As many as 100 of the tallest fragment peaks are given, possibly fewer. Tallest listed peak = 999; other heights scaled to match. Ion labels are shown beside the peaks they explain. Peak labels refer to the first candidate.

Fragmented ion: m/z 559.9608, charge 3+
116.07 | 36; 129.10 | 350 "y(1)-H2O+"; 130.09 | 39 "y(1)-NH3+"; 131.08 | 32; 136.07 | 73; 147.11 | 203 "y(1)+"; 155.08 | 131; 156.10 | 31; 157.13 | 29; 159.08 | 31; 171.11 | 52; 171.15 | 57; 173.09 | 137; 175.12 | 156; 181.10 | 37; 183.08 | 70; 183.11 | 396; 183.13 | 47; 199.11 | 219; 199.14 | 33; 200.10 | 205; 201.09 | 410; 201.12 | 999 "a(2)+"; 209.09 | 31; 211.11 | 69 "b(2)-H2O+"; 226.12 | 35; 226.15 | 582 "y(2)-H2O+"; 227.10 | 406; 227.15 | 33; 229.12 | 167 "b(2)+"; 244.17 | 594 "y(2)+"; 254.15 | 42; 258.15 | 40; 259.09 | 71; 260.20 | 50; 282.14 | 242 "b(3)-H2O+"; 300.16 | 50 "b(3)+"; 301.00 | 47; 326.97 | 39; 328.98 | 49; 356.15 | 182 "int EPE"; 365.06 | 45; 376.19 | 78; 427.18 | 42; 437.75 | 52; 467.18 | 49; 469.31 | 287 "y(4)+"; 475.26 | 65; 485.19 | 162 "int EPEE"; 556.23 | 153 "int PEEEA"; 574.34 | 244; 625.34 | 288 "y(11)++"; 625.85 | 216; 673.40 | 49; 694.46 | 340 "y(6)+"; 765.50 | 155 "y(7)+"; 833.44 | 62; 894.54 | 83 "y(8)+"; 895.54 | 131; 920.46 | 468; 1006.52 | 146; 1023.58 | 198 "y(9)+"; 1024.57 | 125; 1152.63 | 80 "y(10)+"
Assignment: EVAEPEEEAPKPKPK
Confidence in the match: near certain
Next best: -
Elemental formula: C74H120N18O26; Calculated monoisotopic mass: 1676.8621 Da; Precursor mass error: -0.9 ppm; Explained intensity: 52%

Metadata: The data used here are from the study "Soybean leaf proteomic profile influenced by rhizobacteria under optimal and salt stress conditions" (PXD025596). The sample was prepared from Glycine max. Recorded for this sample: material: leaf; setting: growth chamber, vermiculite; time: 28 days after planting. The sample was digested using trypsin. Instrument of acquisition: Q Exactive HF.